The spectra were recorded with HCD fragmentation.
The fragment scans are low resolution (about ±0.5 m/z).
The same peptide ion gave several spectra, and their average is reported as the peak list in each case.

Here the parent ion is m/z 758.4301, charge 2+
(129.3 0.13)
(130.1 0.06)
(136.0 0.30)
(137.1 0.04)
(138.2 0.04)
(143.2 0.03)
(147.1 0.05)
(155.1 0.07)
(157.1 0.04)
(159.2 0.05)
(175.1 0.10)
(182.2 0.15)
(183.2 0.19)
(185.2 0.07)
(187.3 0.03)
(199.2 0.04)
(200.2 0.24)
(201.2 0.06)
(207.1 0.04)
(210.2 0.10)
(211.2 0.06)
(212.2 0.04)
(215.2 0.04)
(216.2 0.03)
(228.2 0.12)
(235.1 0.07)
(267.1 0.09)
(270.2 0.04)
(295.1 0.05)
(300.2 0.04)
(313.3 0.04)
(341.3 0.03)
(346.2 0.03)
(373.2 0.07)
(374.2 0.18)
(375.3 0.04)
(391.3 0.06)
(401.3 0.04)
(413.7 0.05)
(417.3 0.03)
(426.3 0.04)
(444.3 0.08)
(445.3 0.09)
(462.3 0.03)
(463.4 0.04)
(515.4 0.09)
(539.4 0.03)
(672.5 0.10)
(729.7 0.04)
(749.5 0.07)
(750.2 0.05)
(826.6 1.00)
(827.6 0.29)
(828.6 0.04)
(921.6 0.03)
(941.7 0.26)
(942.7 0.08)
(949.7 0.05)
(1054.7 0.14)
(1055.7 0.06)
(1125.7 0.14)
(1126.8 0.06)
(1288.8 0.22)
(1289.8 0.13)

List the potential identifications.
QVYALDPSQILLR
Confidence in the match: near certain, 99%

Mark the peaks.
136.0 -> imm(Y), 157.1 -> y1-H2O, 175.1 -> y1, 200.2 -> a2, 210.2 -> b2-H2O, 228.2 -> b2, 270.2 -> y2-H2O, 373.2 -> b3-H2O, 374.2 -> b3-NH3, 375.3 -> b3-NH3 13C, 391.3 -> b3, 401.3 -> y3, 444.3 -> b4-H2O, 445.3 -> b4-NH3, 462.3 -> b4, 672.5 -> b6-H2O, 729.7 -> y6, 749.5 -> p-H2O²⁺, 826.6 -> y7, 827.6 -> y7 13C, 941.7 -> y8, 942.7 -> y8 13C, 1054.7 -> y9, 1055.7 -> y9 13C, 1125.7 -> y10, 1126.8 -> y10 13C, 1288.8 -> y11, 1289.8 -> y11 13C